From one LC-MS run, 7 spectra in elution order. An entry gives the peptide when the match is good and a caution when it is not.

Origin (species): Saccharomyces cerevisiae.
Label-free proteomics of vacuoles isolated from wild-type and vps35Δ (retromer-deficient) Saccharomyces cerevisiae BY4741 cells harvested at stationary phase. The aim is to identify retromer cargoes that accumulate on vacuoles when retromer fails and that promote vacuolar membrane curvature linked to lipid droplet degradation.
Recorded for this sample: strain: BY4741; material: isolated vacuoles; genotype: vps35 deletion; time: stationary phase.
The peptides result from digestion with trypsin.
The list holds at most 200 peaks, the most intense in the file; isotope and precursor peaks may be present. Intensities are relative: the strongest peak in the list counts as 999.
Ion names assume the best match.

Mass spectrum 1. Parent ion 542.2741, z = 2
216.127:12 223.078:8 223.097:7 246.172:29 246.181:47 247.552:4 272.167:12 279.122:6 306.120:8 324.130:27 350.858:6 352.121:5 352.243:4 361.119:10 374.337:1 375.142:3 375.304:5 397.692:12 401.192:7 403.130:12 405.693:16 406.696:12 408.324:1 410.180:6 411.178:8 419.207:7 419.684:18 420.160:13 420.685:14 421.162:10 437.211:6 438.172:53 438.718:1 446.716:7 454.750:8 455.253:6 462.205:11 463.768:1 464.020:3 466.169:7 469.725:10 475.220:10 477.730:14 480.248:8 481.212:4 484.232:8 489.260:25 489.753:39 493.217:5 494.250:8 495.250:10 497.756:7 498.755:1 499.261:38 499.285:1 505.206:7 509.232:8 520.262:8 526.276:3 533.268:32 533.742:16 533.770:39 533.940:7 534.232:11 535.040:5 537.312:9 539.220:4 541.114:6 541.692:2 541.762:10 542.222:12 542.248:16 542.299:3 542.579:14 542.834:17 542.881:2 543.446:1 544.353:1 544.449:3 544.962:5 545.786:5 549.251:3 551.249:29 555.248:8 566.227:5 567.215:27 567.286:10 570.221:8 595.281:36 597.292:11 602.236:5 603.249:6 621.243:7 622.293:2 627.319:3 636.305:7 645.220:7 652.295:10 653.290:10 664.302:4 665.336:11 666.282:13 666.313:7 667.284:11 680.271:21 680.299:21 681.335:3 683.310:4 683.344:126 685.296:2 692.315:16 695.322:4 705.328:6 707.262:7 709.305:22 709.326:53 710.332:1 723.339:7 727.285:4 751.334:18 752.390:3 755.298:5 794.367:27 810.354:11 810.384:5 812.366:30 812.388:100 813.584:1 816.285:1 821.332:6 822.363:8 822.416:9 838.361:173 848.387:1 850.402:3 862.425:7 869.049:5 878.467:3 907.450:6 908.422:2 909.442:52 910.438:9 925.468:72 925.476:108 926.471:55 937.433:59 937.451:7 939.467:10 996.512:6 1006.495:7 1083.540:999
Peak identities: -
What it could be: no reliable match

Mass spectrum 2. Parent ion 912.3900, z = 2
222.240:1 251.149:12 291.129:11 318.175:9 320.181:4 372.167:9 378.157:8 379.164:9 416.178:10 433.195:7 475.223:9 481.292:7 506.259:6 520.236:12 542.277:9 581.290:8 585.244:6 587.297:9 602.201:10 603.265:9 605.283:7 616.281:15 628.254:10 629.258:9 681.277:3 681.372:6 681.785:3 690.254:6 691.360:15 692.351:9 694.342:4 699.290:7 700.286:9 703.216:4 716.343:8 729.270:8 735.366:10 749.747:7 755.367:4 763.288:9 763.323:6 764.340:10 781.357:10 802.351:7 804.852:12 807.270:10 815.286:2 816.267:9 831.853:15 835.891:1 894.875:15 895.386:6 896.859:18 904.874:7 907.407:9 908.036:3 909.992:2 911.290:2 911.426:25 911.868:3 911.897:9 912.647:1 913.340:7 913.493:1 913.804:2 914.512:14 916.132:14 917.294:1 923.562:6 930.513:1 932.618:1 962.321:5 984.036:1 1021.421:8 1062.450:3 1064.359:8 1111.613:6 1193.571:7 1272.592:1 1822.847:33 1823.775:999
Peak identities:
y3 +GNK: 318.175
y4 +D: 433.195
y7 +SEN: 763.323
y9 +EE: 1021.421
b5: 603.265
b6 +L: 716.343
y4-NH3: 416.178
b5-H2O: 585.244
prec: 1823.775
What it could be:
- TDKEELSEESENDGNK: 40%

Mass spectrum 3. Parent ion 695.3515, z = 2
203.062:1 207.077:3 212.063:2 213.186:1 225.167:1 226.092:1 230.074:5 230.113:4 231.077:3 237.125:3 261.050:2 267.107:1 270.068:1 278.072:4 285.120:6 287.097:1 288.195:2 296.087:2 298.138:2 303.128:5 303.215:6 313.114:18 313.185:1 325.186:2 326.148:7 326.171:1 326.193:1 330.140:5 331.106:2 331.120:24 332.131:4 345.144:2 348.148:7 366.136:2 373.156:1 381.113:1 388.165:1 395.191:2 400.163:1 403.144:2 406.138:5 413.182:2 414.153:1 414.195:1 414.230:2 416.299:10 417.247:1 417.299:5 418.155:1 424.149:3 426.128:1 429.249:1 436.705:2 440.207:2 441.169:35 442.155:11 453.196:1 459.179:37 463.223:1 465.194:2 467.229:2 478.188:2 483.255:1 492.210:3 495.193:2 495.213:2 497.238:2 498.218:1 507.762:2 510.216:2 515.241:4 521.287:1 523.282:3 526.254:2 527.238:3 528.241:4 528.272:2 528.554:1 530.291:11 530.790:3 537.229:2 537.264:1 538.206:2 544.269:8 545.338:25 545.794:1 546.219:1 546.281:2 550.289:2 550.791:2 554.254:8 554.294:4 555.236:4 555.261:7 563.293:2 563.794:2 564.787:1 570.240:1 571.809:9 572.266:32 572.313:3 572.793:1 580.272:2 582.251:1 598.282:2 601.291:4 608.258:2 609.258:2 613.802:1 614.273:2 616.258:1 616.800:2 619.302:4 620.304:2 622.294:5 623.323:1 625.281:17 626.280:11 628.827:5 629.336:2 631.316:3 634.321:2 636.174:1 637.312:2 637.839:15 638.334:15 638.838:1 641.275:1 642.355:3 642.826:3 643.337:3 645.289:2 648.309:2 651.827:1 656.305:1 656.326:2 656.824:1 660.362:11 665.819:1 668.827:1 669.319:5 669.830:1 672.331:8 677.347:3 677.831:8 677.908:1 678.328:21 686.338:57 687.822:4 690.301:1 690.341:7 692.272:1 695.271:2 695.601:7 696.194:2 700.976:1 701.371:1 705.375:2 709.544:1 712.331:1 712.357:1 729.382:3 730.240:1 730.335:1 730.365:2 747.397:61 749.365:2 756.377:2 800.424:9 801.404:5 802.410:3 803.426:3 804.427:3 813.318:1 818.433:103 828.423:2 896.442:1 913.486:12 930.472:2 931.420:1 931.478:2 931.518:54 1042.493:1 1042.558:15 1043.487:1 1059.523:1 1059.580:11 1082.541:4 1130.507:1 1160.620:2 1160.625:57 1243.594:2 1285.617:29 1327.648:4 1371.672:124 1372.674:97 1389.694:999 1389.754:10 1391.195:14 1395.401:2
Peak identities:
y6: 818.433
y7 +I: 931.518
y8 +K: 1059.580
y8++: 530.291
y10++ +SQ: 637.839
b2 +DS: 203.062
b3 +Q: 331.120
b6 +KIE: 701.371
b10: 1243.594
b10++: 622.294
y5-NH3: 672.331
y6-NH3: 801.404
y7-H2O: 913.486
y8-NH3: 1042.558
y8-H2O++: 521.287
y10-H2O++: 628.827
b3-H2O: 313.114
b5-H2O: 554.294
b8-H2O++: 463.223
b10-NH3++: 613.802
a3: 303.128
prec-H2O++: 686.338
prec: 1389.694
y8++ isotope: 530.790
y10-H2O++ isotope: 629.336
y10++ isotope: 638.334
y10++ 2nd isotope: 638.838
y6-NH3 isotope: 802.410
What it could be:
- DSQKIEIENWK: 90%
From protein: Spindle pole body component 110 (SPC110, P32380)

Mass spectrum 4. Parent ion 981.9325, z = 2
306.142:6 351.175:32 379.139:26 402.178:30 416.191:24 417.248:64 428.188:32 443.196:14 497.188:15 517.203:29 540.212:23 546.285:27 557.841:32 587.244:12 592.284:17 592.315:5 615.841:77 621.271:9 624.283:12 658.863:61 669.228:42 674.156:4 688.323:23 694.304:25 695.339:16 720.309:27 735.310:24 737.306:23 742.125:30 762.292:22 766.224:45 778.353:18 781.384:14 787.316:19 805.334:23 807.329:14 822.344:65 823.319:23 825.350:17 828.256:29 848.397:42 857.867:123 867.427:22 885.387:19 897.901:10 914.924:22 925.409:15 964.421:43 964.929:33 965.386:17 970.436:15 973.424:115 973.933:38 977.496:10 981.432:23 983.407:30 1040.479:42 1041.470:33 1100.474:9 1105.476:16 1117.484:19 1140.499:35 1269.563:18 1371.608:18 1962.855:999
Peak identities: -
What it could be: unknown

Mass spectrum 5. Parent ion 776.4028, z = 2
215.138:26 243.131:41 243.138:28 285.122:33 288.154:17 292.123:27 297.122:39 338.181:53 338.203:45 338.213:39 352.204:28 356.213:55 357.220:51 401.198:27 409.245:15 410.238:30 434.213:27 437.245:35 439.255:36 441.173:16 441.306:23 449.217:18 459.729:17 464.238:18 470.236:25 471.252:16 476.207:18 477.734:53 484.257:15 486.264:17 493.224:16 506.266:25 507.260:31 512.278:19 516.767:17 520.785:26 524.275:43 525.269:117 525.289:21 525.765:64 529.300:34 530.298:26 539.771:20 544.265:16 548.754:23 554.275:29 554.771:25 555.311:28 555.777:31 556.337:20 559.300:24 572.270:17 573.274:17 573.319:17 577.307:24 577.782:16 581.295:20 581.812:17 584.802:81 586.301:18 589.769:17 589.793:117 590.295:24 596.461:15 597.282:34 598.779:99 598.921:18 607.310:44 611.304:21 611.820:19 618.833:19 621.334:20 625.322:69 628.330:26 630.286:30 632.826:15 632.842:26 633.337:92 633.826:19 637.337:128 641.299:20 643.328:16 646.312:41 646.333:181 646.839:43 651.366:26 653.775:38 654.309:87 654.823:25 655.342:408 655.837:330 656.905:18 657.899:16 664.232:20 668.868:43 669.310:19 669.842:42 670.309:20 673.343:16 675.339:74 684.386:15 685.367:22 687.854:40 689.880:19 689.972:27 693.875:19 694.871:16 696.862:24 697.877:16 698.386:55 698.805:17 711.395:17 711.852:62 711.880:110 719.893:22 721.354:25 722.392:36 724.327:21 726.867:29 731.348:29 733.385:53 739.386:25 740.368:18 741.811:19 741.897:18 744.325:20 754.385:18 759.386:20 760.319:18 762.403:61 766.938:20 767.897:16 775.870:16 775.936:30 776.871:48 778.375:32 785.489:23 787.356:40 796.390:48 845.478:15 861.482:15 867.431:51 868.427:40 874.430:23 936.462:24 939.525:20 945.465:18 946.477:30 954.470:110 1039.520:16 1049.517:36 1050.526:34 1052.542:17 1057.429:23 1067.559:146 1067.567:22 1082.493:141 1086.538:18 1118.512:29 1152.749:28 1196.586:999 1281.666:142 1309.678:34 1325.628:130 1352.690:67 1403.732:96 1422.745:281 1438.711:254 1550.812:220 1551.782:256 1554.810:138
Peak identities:
y5: 654.309
y7 +NV: 867.431
y7++: 434.213
y8 +S: 954.470
y8++: 477.734
y10 +NK: 1196.586
y12 +QN: 1438.711
b4: 470.236
b6 +KS: 685.367
b11++: 646.333
y8-H2O: 936.462
y10-H2O++: 589.793
b3-H2O: 338.181
b5-NH3: 581.295
b10-NH3++: 572.270
b11-H2O++: 637.337
prec-NH3++: 767.897
prec: 1551.782
y10-H2O++ isotope: 590.295
b11++ isotope: 646.839
y7 isotope: 868.427
What it could be:
- IQNNKSNVVYMNK: 30%

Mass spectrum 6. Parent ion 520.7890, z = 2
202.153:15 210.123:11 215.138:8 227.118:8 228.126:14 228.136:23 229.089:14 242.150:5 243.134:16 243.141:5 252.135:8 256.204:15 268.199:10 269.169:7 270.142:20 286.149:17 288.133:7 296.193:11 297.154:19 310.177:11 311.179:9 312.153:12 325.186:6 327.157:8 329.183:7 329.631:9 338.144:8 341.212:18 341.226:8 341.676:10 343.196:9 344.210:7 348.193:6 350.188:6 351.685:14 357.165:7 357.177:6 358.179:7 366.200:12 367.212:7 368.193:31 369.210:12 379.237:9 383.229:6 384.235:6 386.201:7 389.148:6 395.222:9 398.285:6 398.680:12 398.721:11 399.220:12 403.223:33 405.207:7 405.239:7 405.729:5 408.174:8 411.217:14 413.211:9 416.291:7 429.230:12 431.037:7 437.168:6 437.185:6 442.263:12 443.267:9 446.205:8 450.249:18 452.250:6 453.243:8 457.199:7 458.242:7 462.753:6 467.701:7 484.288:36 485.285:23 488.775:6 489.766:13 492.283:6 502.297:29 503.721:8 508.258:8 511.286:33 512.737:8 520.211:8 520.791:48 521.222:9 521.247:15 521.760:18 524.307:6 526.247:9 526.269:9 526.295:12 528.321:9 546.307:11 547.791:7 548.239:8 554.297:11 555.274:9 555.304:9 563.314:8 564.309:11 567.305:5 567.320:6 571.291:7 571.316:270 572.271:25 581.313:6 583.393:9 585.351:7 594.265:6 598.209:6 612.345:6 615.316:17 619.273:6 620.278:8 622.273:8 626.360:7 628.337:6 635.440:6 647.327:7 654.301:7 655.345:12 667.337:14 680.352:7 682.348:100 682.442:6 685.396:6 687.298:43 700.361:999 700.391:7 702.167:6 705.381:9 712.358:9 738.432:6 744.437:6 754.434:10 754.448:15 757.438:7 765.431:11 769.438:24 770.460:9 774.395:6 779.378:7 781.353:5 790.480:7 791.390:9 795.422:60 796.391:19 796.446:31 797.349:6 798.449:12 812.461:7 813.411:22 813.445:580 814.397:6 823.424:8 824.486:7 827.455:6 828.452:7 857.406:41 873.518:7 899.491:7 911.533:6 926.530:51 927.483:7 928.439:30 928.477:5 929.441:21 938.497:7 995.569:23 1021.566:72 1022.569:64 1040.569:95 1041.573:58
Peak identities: -
What it could be: unassigned

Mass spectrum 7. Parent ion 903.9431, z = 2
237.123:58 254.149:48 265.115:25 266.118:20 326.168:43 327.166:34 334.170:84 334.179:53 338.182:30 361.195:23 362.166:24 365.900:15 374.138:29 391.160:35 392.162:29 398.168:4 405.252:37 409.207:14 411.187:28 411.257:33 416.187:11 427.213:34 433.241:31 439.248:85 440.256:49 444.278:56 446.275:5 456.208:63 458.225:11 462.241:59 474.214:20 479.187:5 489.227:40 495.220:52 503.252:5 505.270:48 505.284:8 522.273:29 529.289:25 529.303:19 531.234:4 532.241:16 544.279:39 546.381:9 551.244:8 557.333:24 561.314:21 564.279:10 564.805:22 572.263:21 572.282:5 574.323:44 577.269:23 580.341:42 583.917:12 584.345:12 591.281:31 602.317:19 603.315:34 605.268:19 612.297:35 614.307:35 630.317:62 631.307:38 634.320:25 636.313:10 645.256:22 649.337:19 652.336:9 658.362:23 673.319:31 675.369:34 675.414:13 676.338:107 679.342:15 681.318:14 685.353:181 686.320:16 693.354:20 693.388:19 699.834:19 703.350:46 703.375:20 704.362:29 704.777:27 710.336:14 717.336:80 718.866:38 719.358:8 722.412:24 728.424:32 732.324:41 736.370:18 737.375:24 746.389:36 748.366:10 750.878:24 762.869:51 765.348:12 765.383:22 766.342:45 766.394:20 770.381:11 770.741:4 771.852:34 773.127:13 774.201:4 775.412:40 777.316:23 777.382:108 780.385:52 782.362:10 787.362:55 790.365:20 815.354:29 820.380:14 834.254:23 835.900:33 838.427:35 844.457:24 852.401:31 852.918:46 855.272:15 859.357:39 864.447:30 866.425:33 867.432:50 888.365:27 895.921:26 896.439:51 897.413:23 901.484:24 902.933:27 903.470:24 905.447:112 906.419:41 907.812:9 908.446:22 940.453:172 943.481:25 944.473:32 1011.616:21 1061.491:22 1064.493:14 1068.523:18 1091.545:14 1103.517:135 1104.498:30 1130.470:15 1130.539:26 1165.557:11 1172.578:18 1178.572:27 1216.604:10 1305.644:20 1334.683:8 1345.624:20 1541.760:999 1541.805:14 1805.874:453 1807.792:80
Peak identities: -
What it could be: unassigned